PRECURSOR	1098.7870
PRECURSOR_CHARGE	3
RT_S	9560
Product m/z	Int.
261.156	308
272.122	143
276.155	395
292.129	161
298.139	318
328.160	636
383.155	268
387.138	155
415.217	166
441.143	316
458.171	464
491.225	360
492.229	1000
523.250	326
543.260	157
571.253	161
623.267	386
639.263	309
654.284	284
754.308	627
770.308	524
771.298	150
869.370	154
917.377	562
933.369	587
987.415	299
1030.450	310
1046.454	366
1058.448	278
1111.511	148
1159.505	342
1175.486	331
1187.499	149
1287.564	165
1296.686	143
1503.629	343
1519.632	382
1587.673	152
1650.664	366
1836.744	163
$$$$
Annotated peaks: 276.155 is y2 | 492.229 is y4 | 623.267 is y5 | 754.308 is y6 | 917.377 is y7 | 1030.450 is y8 | 1159.505 is y9 | 1287.564 is y10 | 1503.629 is y12 | 1650.664 is y13 | 1836.744 is y14 | 328.160 is b3 | 491.225 is b4 | 654.284 is b5 | 987.415 is b8 | 1058.448 is b9 | 1187.499 is b10 | 571.253 is y9-H2O++ | 272.122 is AAE internal | 292.129 is QY internal
Sequence: AQQYYFDAAEAEAWM(ox)SEQELYMMSEEK [toss-up, 40%]; alternatively AQQYYFDAAEAEAWMSEQELYMM(ox)SEEK [long shot, 30%]; alternatively AQQYYFDAAEAEAWMSEQELYM(ox)MSEEK [long shot, 25%]
Source protein: Spectrin beta chain, non-erythrocytic 1 (Sptbn1, Q62261)
Species: Mus musculus
Precursor neutral mass: 3293.339 Da

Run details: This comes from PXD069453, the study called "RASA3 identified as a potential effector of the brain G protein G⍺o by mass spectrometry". Derived from Mus musculus. Sample conditions: material: whole brain lysate immunoprecipitate; treatment: control IgG IP; extract: gel plug in-gel tryptic digest. enzyme=trypsin. Note that the instrument was Q Exactive Plus.